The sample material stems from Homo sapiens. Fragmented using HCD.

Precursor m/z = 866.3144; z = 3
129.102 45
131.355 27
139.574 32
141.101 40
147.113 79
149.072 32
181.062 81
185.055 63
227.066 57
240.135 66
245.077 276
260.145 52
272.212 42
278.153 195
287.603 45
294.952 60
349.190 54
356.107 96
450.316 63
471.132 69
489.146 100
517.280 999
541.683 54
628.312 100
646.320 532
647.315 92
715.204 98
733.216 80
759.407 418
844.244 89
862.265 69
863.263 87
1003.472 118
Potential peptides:
- EDEEDDEDEDEDEDEIEPAAMK (90%)
Molecular formula: C101H149N23O55S; Theoretical neutral mass: 2595.9290 Da; Cleavages seen: 10 of 21; Organism: Homo sapiens; Measured neutral mass: 2595.921 Da; Order not fixed by the main ion series: E1-D2, E3-D6, D8-E13, D14-E15, P18-A19
Peak identities:
y1-H2O 129.102
y1 147.113
b2-H2O 227.066
int. PAA 240.135
b2 245.077
y2-H2O 260.145
y2 278.153
y3 349.190
b3-H2O 356.107
int. DEED 489.146
y5 517.280
y6-H2O 628.312
y6 646.320
b6-H2O 715.204
b6 733.216
y7 759.407
b7-H2O 844.244
b7 862.265
y9 1003.472